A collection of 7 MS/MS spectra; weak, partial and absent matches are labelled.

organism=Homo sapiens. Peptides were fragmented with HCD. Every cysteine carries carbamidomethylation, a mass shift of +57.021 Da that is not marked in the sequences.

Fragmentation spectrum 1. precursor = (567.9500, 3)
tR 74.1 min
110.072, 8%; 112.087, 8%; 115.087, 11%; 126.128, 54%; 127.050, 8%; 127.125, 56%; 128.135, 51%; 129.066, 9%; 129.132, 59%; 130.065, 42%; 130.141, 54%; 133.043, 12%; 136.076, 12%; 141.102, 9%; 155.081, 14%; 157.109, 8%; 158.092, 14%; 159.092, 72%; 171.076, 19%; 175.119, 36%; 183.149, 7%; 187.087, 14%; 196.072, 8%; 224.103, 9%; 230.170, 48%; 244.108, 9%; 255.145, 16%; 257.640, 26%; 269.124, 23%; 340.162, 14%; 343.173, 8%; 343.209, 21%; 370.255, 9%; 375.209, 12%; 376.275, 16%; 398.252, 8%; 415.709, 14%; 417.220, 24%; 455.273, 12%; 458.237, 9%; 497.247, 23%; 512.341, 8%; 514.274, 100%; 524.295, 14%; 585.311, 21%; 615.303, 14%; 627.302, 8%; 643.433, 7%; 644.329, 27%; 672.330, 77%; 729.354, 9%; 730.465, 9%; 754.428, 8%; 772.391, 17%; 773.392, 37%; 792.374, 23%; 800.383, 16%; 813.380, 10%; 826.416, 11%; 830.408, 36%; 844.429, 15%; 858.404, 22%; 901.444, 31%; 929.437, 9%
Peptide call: RQLGCGWATSAPGNAR
Conf.: fairly confident
Other possibilities: none close
PTMs: only the fixed ones
Formula: C70H112N26O22S
Calculated mass: 1700.8165 Da
Peaks accounted for: 175.119 y1 | 417.220 y4 | 514.274 y5 | 257.640 y5++ | 585.311 y6 | 773.392 y8 | 844.429 y9 | 398.252 b3 | 455.273 b4 | 615.303 b5 | 672.330 b6 | 858.404 b7 | 929.437 b8 | 157.109 y1-H2O | 158.092 y1-NH3 | 343.173 y3-NH3 | 497.247 y5-NH3 | 826.416 y9-H2O | 370.255 a3 | 644.329 a6 | 830.408 a7 | 901.444 a8 | 269.124 int(PGN) | 340.162 int(APGN) | 112.087 immonium R-NH3 | 133.043 immonium C(cam) | 159.092 immonium W

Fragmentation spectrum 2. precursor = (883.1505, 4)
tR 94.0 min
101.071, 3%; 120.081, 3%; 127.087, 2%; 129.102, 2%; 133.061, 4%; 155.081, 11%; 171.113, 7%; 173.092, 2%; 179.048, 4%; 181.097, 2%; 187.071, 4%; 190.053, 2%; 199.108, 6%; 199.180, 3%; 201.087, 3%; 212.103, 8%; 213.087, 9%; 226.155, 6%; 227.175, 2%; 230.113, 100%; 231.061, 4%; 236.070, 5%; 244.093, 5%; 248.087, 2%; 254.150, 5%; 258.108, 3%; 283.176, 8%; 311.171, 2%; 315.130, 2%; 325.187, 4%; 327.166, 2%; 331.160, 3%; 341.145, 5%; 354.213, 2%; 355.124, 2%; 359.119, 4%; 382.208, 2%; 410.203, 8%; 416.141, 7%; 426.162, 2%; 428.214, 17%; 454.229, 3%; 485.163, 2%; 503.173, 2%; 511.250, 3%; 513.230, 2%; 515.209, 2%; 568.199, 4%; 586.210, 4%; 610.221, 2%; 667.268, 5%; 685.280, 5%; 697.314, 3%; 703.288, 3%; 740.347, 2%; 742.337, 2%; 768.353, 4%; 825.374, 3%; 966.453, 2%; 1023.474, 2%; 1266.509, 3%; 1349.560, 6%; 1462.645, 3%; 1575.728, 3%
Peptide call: DDQGSTVGN(+0.98)GDQHPLGLDEDLLGPGVAEGEGAPTPN
Conf.: leaning
Other possibilities: DDQGSTVGNGDQ(+0.98)HPLGLDEDLLGPGVAEGEGAPTPN (doubtful)
The peaks do not settle the modification site.
Peaks accounted for under the best match: 133.061 y1 | 230.113 y2 | 331.160 y3 | 428.214 y4 | 742.337 y8 | 231.061 b2 | 359.119 b3 | 416.141 b4 | 503.173 b5 | 703.288 b7 | 212.103 y2-H2O | 213.087 y2-NH3 | 410.203 y4-H2O | 1023.474 y11-H2O | 485.163 b5-H2O | 586.210 b6-H2O | 685.280 b7-H2O | 127.087 int(GP-CO) | 155.081 int(GP) | 171.113 int(LG) | 173.092 int(AE-CO) | 181.097 int(PT-H2O) | 187.071 int(EG) | 199.108 int(PT) | 199.180 int(LL-CO) | 201.087 int(AE) | 227.175 int(LL) | 244.093 int(DQ) | 254.150 int(PGV) | 258.108 int(AEG) | 311.171 int(GPGV) | 315.130 int(GEGA) | 325.187 int(LGPG) | 327.166 int(GAPT) | 454.229 int(PGVAE) | 511.250 int(PGVAEG) | 101.071 immonium Q

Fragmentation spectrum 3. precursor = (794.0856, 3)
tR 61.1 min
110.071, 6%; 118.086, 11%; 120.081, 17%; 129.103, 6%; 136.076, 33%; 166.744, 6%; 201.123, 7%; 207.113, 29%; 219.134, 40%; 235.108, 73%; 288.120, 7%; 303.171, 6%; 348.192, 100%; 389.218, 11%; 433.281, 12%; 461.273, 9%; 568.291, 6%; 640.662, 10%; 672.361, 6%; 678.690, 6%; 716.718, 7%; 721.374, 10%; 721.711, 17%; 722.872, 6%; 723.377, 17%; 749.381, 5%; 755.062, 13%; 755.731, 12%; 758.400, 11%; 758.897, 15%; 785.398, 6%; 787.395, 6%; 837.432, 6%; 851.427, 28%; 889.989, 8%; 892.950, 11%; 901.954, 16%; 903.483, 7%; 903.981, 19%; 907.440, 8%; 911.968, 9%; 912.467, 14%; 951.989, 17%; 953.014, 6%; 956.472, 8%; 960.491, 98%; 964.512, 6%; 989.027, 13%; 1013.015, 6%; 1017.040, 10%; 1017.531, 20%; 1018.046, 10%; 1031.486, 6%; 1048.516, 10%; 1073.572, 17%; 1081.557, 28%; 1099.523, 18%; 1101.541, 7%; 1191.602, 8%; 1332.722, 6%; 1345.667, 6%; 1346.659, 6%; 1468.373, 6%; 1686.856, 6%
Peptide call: YALLPHLYTLFHQAHVAGETV
Conf.: confident
Other possibilities: none close
PTMs: none
Formula: C113H166N28O29
Calculated mass: 2379.2376 Da
Peaks accounted for: 118.086 y1 | 219.134 y2 | 1048.516 y10 | 911.968 y16++ | 960.491 y17++ | 1073.572 y19++ | 235.108 b2 | 348.192 b3 | 461.273 b4 | 1332.722 b11 | 903.483 b15++ | 953.014 b16++ | 1017.040 b18++ | 1081.557 b19++ | 201.123 y2-H2O | 1031.486 y10-NH3 | 207.113 a2 | 433.281 a4 | 288.120 int(GET) | 110.071 immonium H | 120.081 immonium F | 136.076 immonium Y | 912.467 y16++ isotope

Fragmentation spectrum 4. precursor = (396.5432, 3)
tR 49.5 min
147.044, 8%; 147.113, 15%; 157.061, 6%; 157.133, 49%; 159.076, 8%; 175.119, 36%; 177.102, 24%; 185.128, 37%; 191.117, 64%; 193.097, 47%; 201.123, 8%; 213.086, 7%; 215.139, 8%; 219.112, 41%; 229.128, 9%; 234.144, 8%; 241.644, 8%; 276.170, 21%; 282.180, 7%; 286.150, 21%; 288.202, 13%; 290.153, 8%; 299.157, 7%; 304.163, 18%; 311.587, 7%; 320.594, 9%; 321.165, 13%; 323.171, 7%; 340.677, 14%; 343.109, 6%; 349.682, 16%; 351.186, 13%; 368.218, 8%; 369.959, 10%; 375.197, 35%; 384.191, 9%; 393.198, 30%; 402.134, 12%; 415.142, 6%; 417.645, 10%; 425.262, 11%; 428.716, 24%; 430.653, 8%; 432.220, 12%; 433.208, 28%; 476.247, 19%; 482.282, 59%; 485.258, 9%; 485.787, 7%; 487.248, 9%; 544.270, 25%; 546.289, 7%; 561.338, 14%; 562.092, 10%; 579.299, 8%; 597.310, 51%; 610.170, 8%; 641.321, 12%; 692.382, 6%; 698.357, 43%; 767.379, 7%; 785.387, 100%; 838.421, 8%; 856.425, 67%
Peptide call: FALASTDGHLR
Conf.: confident
Other possibilities: none close
PTMs: none
Formula: C52H82N16O16
Calculated mass: 1186.6095 Da
Peaks accounted for: 175.119 y1 | 288.202 y2 | 425.262 y3 | 482.282 y4 | 241.644 y4++ | 597.310 y5 | 299.157 y5++ | 698.357 y6 | 349.682 y6++ | 785.387 y7 | 393.198 y7++ | 856.425 y8 | 428.716 y8++ | 485.258 y9++ | 219.112 b2 | 579.299 y5-H2O | 290.153 y5-H2O++ | 340.677 y6-H2O++ | 767.379 y7-H2O | 384.191 y7-H2O++ | 838.421 y8-H2O | 191.117 a2 | 157.133 int(AL-CO) | 159.076 int(AS) | 185.128 int(AL)

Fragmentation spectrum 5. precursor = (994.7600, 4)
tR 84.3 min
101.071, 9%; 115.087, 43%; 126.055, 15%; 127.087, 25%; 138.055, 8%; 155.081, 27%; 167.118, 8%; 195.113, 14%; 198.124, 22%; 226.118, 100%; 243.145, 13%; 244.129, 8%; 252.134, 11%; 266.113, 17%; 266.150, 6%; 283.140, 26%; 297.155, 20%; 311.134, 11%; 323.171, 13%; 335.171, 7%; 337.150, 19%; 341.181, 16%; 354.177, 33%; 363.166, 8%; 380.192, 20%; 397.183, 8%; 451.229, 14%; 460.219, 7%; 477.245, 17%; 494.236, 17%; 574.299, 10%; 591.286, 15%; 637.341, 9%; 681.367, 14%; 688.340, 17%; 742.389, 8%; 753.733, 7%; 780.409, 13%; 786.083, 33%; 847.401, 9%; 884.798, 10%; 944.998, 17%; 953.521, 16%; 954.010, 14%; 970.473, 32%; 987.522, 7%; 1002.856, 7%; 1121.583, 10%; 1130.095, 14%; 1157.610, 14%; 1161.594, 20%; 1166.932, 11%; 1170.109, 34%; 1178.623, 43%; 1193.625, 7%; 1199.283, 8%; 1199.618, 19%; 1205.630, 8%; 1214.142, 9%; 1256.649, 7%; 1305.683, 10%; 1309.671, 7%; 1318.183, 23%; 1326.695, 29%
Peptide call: PQGPPPPAGGNPQQPQAPPAGQPQGPPRPPQGGRPSRPPQ picked at isotope +1
Conf.: leaning
Other possibilities: PQGPPPPAGGNPQQ(+0.98)PQAPPAGQPQGPPRPPQGGRPSRPPQ (doubtful); PQGPPPPAGGNPQ(+0.98)QPQAPPAGQPQGPPRPPQGGRPSRPPQ (doubtful)
Peaks accounted for under the best match: 244.129 y2 | 341.181 y3 | 681.367 y6 | 637.341 y12++ | 1130.095 y22++ | 753.733 y22+++ | 1178.623 y23++ | 786.083 y23+++ | 1214.142 y24++ | 1326.695 y26++ | 884.798 y26+++ | 1166.932 y35+++ | 1199.283 y36+++ | 226.118 b2 | 283.140 b3 | 380.192 b4 | 477.245 b5 | 574.299 b6 | 742.389 b8 | 970.473 b11 | 323.171 y3-H2O | 1256.649 y12-NH3 | 944.998 y18-NH3++ | 1121.583 y22-NH3++ | 1170.109 y23-NH3++ | 1205.630 y24-NH3++ | 1318.183 y26-NH3++ | 266.113 b3-NH3 | 363.166 b4-NH3 | 460.219 b5-NH3 | 198.124 a2 | 127.087 int(GP-CO) | 155.081 int(GP) | 167.118 int(PP-CO) | 195.113 int(PP) | 252.134 int(GPP) | 266.150 int(PPA) | 297.155 int(PQA) | 354.177 int(PQQ) | 397.183 int(GNPQ) | 451.229 int(PQQP) | 494.236 int(PPAGGN) | 101.071 immonium Q | 1199.618 y36+++ isotope

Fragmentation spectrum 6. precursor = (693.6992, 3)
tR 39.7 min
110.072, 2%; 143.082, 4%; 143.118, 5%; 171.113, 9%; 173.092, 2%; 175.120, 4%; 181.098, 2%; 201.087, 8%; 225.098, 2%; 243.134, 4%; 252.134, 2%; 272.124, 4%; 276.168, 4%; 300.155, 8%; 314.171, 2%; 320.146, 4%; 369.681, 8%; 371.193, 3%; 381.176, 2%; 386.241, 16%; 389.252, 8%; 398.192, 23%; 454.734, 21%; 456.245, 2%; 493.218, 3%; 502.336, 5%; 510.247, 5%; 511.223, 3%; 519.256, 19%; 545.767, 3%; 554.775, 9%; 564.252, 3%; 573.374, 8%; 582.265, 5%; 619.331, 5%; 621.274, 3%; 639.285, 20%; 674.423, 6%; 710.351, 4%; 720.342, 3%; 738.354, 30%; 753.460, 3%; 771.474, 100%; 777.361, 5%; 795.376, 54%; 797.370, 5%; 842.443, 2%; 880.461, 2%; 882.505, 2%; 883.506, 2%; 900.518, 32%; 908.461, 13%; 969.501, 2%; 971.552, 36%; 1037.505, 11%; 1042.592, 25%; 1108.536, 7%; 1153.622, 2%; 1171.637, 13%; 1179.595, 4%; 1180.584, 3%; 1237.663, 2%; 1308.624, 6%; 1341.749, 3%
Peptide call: HSAGGTAGVGLEAAEPTALLTR
Conf.: confident
Other possibilities: none close
PTMs: none
Formula: C88H147N27O31
Calculated mass: 2078.0756 Da
Peaks accounted for: 175.120 y1 | 276.168 y2 | 389.252 y3 | 502.336 y4 | 573.374 y5 | 674.423 y6 | 771.474 y7 | 386.241 y7++ | 900.518 y8 | 971.552 y9 | 1042.592 y10 | 1171.637 y11 | 1341.749 y13 | 225.098 b2 | 511.223 b6 | 582.265 b7 | 639.285 b8 | 320.146 b8++ | 738.354 b9 | 369.681 b9++ | 795.376 b10 | 398.192 b10++ | 908.461 b11 | 454.734 b11++ | 1037.505 b12 | 519.256 b12++ | 1108.536 b13 | 554.775 b13++ | 1308.624 b15 | 753.460 y7-H2O | 882.505 y8-H2O | 1153.622 y11-H2O | 493.218 b6-H2O | 564.252 b7-H2O | 621.274 b8-H2O | 720.342 b9-H2O | 777.361 b10-H2O | 510.247 b12-H2O++ | 545.767 b13-H2O++ | 880.461 a11 | 143.082 int(AA) | 143.118 int(GL-CO) | 171.113 int(GL) | 173.092 int(TA) | 201.087 int(EA) | 243.134 int(LE) | 272.124 int(EAA) | 300.155 int(GLE) | 314.171 int(LEA) | 371.193 int(GLEA) | 110.072 immonium H | 883.506 y8-H2O isotope

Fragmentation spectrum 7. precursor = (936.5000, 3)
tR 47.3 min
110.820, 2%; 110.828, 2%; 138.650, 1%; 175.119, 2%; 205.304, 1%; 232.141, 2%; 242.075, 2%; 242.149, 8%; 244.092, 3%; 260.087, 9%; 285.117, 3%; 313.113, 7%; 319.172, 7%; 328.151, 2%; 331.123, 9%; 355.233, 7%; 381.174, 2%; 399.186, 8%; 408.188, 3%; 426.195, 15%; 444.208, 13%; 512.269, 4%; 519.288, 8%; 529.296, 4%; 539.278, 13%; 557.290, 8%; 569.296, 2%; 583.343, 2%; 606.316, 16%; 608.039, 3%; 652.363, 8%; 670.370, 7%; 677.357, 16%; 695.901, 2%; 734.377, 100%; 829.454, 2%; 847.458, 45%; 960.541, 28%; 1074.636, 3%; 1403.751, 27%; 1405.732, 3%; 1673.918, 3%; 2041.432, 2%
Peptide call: MERQLEAARYRSDGALLLGASSLSGR
Conf.: fairly confident
Other possibilities: none close
PTMs: none
Formula: C117H199N39O39S
Calculated mass: 2806.4508 Da
Peaks accounted for: 175.119 y1 | 232.141 y2 | 319.172 y3 | 519.288 y5 | 606.316 y6 | 677.357 y7 | 734.377 y8 | 847.458 y9 | 960.541 y10 | 1403.751 y15 | 829.454 y9-H2O | 399.186 b3-H2O | 242.075 int(SDG-H2O) | 242.149 int(QL) | 244.092 int(DGA) | 260.087 int(SDG) | 331.123 int(SDGA) | 355.233 int(GALL)